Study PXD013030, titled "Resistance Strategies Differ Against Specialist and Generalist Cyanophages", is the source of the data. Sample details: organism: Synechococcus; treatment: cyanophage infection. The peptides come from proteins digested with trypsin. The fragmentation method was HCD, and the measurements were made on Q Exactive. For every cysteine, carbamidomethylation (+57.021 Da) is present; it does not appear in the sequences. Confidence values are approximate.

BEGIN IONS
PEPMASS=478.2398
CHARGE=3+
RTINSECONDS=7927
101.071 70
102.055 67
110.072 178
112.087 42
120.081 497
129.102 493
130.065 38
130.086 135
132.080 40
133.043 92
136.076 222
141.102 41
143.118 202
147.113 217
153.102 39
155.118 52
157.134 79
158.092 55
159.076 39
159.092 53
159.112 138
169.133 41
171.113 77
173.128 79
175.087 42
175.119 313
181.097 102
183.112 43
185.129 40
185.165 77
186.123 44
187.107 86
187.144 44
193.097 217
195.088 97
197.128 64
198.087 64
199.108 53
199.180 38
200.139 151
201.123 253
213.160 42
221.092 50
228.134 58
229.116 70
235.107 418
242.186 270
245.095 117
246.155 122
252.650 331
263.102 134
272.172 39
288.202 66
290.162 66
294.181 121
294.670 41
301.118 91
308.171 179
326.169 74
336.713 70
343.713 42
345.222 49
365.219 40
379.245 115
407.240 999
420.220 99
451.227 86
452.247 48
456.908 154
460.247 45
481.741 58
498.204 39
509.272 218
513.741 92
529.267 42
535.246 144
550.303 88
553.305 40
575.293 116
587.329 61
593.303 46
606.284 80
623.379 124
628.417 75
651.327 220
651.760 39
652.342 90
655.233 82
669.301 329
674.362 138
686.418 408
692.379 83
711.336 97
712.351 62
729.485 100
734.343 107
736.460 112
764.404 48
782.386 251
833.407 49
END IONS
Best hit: HGLVPM[Oxidation]LCGSAFK - 99%
Error: -1.9 ppm; Cleavages seen: 11 of 12; Measured neutral mass: 1431.698 Da; Order taken from the database: H1-G2
Annotated peaks: y1 (147.113), y2 (294.181), y3 (365.219), y3++ (183.112), y4 (452.247), y5 (509.272), y6 (669.301), y7 (782.386), y9++ (513.741), b2 (195.088), b3 (308.171), b4 (407.240), b5++ (252.650), b6 (651.327), b6++ (326.169), b7 (764.404), y1-H2O (129.102), y1-NH3 (130.086), y9-CH4SO++ (481.741), b3-H2O (290.162), b6-CH4SO (587.329), a4 (379.245), p-CH4SO+++ (456.908), imm. H (110.072), imm. F (120.081), imm. C(cam) (133.043)